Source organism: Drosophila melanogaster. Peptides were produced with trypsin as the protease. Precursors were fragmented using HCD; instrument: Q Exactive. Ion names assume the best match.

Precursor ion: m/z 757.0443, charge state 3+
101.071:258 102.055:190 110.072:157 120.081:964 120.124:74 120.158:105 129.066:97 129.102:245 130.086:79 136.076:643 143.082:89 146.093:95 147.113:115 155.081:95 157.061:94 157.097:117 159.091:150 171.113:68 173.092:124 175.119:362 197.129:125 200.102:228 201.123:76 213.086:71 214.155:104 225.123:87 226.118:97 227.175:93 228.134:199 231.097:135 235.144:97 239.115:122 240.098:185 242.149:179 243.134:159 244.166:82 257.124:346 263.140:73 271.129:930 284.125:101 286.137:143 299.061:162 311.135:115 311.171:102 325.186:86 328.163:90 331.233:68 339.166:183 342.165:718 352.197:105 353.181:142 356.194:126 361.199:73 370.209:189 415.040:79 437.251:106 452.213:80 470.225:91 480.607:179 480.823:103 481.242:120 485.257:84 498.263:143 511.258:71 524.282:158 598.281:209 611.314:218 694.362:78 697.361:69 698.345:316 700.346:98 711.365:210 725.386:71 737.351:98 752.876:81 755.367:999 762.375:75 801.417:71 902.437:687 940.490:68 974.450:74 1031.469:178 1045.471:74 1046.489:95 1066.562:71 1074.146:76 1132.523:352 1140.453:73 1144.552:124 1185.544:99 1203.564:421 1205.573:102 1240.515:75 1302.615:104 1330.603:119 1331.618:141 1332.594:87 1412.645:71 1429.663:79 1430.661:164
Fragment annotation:
175.119: y1 +R
437.251: y3 +YV
524.282: y4 +S
611.314: y5 +S
698.345: y6 +S
755.367: y7 +G
902.437: y8 +F
1031.469: y9 +E
1132.523: y10 +T
1203.564: y11 +A
271.129: b2 +[Formyl]-EL
342.165: b3 +A
470.225: b4 +Q
598.281: b5 +Q
711.365: b6 +I
1066.562: b9 +QQV
737.351: y7-H2O
1185.544: y11-H2O
452.213: b4-H2O
243.134: a2
155.081: int. AT-H2O
171.113: int. VA
173.092: int. AT
200.102: int. AQ
213.086: int. TE-H2O
214.155: int. QI-CO
228.134: int. QV
231.097: int. TE
235.144: int. YV-CO
242.149: int. QI
257.124: int. QQ
263.140: int. YV
328.163: int. AQQ
356.194: int. QQV
370.209: int. QQI
498.263: int. QQIQ
101.071: Q immonium
102.055: E immonium
120.081: F immonium
136.076: Y immonium
Candidates:
  [Formyl]-ELAQQIQQVATEFGSSSYVR [high, 85%]
Modifications: formylation on the N-terminus; Neutral mass: 2268.111 Da; Stretches of unproven order: E1-L2, Q7-V9, Y18-V19